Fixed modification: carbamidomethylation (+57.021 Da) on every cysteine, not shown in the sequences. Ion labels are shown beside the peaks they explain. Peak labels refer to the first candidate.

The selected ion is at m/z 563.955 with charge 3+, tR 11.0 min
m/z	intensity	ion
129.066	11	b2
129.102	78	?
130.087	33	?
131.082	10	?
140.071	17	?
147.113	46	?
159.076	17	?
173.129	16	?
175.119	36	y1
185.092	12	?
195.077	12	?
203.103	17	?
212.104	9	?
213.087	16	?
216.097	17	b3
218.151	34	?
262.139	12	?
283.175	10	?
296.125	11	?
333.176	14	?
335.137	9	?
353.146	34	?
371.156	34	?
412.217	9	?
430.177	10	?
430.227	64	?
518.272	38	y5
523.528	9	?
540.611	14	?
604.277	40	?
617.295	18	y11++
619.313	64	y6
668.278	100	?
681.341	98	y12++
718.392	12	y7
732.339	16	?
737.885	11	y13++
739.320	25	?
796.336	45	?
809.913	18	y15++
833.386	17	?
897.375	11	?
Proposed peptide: AGSIKDRDEVTGNATR
Assignment confidence: very high, 99%
Mods: none; Chemical formula: C67H116N24O27; Share of listed intensity explained: 29%; Cleavages seen: 9 of 15; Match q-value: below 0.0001; From protein: Protein RecA (recA, P95469); Location: 240-255; Organism: Paracoccus denitrificans; Observed mass: 1688.843 Da; Order not fixed by the main ion series: D6-E9, G12-T15
Probably mixed in: ETTGAGM(ox)MDAK (2+, m/z 564.24): y1 147.113, y2 218.151, y3 333.176, y6 668.278, y8 796.336, y9 897.375

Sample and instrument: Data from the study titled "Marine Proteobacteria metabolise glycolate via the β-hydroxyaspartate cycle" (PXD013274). Species: Paracoccus denitrificans PD1222. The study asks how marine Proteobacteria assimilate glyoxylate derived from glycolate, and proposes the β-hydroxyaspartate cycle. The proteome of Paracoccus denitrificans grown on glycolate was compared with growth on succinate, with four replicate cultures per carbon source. Recorded for this sample: strain: PD1222; material: cells; time: mid-exponential phase; extract: SDS lysate, tryptic peptides (SP3). Proteolytic enzyme: trypsin. Acquired on Q Exactive.